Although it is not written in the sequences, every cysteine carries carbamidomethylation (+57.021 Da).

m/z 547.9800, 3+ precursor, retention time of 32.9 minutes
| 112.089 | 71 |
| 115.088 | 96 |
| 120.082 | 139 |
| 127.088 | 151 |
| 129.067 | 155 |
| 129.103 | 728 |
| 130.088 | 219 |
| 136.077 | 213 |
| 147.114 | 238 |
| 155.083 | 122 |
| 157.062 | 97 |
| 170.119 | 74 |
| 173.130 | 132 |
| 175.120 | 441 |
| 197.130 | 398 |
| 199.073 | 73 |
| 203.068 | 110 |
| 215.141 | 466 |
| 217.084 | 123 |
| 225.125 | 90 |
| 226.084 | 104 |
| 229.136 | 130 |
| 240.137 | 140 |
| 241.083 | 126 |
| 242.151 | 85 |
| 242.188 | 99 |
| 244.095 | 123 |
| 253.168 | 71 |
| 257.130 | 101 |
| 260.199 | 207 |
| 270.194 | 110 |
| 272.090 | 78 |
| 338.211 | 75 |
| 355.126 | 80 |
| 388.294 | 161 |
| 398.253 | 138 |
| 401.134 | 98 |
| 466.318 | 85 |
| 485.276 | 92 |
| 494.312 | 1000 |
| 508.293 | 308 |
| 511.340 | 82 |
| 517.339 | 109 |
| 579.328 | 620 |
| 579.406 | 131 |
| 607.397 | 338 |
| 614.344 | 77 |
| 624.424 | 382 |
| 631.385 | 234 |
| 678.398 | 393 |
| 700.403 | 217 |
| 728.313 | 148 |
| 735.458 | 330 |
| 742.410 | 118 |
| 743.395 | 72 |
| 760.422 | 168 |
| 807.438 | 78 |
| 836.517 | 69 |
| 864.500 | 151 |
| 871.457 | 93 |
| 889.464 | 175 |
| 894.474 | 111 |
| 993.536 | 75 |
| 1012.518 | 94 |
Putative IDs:
#1 EILRLQEENEKLK (99%)
Formula: C71H124N20O24; Precursor mass error: +5.1 ppm; Intensity explained: 49%; Bond coverage: 8 of 12; Protein's organism: Homo sapiens; Observed mass: 1640.918 Da; Order not shown by the fragments: E1-I2, L3-Q6
Matched peaks: y1 147.114 | y2 260.199 | y3 388.294 | y4 517.339 | y5 631.385 | y6 760.422 | y7 889.464 | y11 2+ 700.403 | y1-H2O 129.103 | y1-NH3 130.088 | y2-H2O 242.188 | y6-H2O 742.410 | y6-NH3 743.395 | y7-H2O 871.457 | b2-H2O 225.125 | b3-H2O 338.211 | b4-H2O 494.312 | b5-H2O 607.397 | b6-H2O 735.458 | b7-H2O 864.500 | b8-H2O 993.536 | a2 215.141 | int RLQ 398.253 | int NEKL 485.276 | int LRLQ 511.340 | imm. R-NH3 112.089

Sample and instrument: Sample source (organism): Homo sapiens. Proteolysis was carried out with trypsin. Fragmentation: HCD.